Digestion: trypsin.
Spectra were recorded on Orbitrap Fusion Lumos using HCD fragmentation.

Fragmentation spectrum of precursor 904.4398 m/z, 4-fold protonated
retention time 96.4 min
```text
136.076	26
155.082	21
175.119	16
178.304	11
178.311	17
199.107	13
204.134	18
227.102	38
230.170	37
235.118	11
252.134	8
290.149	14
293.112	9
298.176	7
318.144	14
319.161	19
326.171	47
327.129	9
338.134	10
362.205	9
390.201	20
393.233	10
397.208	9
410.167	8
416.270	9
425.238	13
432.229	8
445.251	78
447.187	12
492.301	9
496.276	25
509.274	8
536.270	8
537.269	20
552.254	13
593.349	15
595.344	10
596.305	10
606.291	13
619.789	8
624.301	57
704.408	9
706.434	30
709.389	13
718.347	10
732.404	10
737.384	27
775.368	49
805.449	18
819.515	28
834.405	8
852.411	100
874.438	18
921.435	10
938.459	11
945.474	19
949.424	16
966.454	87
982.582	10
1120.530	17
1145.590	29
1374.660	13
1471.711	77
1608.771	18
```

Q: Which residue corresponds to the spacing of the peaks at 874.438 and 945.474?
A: The distance between the peaks is 71.036, which fits the residue mass of alanine (A), 71.037.

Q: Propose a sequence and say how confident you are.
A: (tmt)-C(cam)FSIDNPGYEPEVVAVHPGGDTVAVGGTDGNVR
Posterior probability: 0.99
Close rivals: n/a

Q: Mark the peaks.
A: 136.08 (imm. Y) | 155.08 (PG internal) | 175.12 (y1) | 199.11 (EP-CO internal) | 227.10 (EP internal) | 230.17 (intact tag) | 235.12 (HP internal) | 293.11 (YE internal) | 318.14 (PGY internal) | 326.17 (PEV internal) | 327.13 (DNP internal) | 362.21 (a1) | 390.20 (b1) | 425.24 (PEVV internal) | 445.25 (y4) | 447.19 (PGYE internal) | 496.28 (PEVVA internal) | 509.27 (a2) | 537.27 (b2) | 595.34 (PEVVAV internal) | 596.31 (a3) | 606.29 (b3-H2O) | 624.30 (b3) | 709.39 (a4) | 718.35 (y7) | 737.38 (b4) | 775.37 (y8) | 834.41 (b5-H2O) | 852.41 (b5) | 874.44 (y9) | 938.46 (a6) | 945.47 (y10) | 949.42 (b6-NH3) | 966.45 (b6) | 1120.53 (b8) | 1145.59 (y12) | 1374.66 (y15) | 1471.71 (y16) | 1608.77 (y17)

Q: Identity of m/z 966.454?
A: You are looking at b6 at m/z 966.454, which corresponds to the first 6 residues (CFSIDN), charge 1+.